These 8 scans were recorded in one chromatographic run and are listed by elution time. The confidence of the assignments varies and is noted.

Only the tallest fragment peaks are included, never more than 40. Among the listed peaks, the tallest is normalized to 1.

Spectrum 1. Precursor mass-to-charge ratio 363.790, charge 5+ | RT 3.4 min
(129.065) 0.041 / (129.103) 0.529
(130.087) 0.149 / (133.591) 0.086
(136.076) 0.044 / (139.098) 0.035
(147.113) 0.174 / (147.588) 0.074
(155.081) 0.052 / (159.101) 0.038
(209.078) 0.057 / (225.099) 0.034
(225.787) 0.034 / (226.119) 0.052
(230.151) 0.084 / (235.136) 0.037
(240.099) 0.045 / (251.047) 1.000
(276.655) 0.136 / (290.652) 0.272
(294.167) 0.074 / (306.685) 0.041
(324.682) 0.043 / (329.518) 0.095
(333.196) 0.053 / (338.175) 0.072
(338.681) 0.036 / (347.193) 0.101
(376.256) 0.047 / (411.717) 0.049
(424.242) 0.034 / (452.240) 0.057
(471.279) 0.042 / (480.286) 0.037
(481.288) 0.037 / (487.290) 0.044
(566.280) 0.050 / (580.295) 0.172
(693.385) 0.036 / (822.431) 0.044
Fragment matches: 147.113 = y1, 376.256 = y3, 294.167 = b2, 147.588 = b2^2+, 566.280 = b5, 129.103 = y1-H2O, 130.087 = y1-NH3, 230.151 = y2-H2O
Proposed peptides:
- RHQSGHNVSHANNKTK (prob. 45%)

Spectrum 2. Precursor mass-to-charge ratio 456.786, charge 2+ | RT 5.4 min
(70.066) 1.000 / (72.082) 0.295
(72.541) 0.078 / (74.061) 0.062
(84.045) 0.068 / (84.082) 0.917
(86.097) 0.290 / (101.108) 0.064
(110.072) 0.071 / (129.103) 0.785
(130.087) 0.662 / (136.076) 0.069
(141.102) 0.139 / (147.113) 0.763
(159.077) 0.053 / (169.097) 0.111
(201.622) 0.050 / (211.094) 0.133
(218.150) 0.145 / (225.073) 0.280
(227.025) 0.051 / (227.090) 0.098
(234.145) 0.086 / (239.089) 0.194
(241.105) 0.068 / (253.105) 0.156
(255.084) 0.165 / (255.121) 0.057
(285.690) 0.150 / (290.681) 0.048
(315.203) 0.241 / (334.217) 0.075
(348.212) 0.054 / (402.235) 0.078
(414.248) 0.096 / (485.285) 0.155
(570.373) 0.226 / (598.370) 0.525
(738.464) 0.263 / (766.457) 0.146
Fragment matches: 147.113 = y1, 218.150 = y2, 315.203 = y3, 159.077 = b2, 414.248 = b4, 485.285 = b5, 598.370 = b6, 348.212 = b7^2+, 766.457 = b8, 129.103 = y1-H2O, 130.087 = y1-NH3, 290.681 = b6-H2O^2+, 570.373 = a6, 738.464 = a8, 141.102 = int PA-CO, 169.097 = int PA, 70.066 = immonium P, 72.082 = immonium V, 74.061 = immonium T, 84.082 = immonium K-NH3, 86.097 = immonium L/I, 101.108 = immonium K
Proposed peptides:
- GTVRALPAK (prob. 95%)

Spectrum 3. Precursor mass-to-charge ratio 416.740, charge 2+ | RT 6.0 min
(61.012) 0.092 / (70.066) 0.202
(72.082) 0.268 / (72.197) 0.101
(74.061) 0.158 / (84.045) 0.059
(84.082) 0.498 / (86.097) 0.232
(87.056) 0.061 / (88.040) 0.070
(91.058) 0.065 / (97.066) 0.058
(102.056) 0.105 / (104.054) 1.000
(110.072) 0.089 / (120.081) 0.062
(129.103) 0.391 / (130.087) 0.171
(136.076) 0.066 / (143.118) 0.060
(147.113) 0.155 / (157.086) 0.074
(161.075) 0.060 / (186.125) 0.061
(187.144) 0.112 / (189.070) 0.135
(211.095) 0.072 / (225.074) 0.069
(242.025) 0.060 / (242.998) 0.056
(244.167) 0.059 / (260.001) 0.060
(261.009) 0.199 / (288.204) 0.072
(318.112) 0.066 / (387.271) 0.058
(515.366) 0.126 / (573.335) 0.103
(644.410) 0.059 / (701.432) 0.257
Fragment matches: -
Proposed peptides: not identified

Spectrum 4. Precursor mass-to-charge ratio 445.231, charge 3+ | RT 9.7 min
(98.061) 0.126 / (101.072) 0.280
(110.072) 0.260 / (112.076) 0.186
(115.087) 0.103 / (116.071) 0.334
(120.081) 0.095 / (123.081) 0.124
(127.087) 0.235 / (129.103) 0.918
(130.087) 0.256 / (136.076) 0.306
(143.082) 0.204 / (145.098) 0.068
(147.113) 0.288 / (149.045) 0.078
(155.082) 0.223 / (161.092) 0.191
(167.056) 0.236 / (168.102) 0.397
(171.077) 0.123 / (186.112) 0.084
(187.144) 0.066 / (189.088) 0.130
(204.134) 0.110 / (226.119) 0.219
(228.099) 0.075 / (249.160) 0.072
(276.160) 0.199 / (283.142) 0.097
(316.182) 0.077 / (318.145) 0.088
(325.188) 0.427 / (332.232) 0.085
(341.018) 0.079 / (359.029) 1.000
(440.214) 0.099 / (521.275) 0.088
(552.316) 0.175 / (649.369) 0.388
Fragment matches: -
Proposed peptides: not identified

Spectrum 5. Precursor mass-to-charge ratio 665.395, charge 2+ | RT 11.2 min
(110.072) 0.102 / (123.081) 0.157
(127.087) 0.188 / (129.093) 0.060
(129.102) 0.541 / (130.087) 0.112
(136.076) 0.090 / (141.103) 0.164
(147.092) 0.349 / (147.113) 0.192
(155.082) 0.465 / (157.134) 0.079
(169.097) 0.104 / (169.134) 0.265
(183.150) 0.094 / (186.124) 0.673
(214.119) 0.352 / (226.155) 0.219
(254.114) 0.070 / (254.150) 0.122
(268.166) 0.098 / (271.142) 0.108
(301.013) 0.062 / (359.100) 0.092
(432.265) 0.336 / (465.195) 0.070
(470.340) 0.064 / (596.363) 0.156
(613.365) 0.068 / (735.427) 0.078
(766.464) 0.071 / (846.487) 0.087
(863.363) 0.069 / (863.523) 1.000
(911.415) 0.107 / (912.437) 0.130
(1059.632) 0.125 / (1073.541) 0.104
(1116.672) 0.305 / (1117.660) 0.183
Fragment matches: 147.113 = y1, 596.363 = y5, 766.464 = y7, 863.523 = y8, 432.265 = y8^2+, 1059.632 = y10, 1116.672 = y11, 214.119 = b2, 271.142 = b3, 129.102 = y1-H2O, 130.087 = y1-NH3, 846.487 = y8-NH3, 254.114 = b3-NH3, 186.124 = a2, 127.087 = int GP-CO, 155.082 = int GP, 254.150 = int VGP, 268.166 = int PGI, 110.072 = immonium H
Proposed peptides:
- NVGPVPGIGHRVK (prob. 95%)

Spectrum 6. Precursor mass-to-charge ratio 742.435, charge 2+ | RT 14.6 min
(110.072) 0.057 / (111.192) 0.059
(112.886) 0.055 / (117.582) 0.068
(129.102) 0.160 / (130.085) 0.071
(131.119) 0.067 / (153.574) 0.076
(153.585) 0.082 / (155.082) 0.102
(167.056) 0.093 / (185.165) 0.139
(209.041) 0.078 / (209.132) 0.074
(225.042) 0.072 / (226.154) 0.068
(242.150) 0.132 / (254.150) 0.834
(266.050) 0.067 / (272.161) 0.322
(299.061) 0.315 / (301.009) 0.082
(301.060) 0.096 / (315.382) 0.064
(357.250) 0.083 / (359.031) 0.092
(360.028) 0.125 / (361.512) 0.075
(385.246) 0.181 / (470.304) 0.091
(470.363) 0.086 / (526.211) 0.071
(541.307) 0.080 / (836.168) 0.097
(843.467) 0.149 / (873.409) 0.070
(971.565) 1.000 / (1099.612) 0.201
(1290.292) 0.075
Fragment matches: 971.565 = y10, 1099.612 = y11, 272.161 = b3, 385.246 = b4, 129.102 = y1-H2O, 130.085 = y1-NH3, 541.307 = y11-H2O^2+, 155.082 = b2-H2O, 254.150 = b3-H2O, 357.250 = a4, 242.150 = int LQ
Proposed peptides:
- ATVLQPGGVTVSARK (prob. 60%)

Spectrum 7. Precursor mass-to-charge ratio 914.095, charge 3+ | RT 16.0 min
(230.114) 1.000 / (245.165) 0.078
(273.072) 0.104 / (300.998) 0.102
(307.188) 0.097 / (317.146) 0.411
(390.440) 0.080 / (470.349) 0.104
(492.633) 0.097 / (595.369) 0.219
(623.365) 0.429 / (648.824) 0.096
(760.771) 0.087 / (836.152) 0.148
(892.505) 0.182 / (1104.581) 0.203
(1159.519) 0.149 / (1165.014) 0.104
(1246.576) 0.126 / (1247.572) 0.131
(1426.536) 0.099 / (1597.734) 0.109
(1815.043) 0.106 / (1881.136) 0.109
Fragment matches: -
Proposed peptides: not identified

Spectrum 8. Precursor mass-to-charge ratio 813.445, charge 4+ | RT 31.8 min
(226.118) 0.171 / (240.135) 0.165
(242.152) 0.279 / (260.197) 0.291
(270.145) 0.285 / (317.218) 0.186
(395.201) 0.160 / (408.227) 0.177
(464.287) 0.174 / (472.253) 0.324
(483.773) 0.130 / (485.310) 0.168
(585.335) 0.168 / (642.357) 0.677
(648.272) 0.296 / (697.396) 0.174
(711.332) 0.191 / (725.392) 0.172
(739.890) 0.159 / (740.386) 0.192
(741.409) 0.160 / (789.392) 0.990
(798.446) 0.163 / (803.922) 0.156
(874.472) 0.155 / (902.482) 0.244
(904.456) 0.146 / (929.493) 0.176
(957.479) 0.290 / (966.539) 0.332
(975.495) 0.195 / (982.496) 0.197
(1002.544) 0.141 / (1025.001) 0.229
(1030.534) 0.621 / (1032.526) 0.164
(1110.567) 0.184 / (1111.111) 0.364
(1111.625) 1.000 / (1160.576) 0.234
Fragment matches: 260.197 = y2, 1111.625 = y11, 1111.111 = y23^2+, 472.253 = b4, 585.335 = b5, 642.357 = b6, 789.392 = b7, 395.201 = b7^2+, 902.482 = b8, 1030.534 = b9, 725.392 = b7-CH4SO, 966.539 = b9-CH4SO, 1110.567 = b10-NH3, 1002.544 = a9, 226.118 = int QP, 240.135 = int PAA, 242.152 = int LQ, 408.227 = int PPAAA
Proposed peptides:
- RTVDIGM[Oxidation]LQPPAAASTDGTLKPGDLAEGIVLK (prob. 90%)

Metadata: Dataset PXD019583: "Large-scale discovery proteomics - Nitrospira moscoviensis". Taxonomy: Nitrospira moscoviensis. Experimental condition: strain: M-1; genome: NZ_CP011801.1; material: cells; medium: NOB mineral salts medium with nitrite; setting: membrane bioreactor, steady state; extract: membrane protein fraction (DDM solubilised). Digestion protease: trypsin. The experiment used Q Exactive as its mass spectrometer.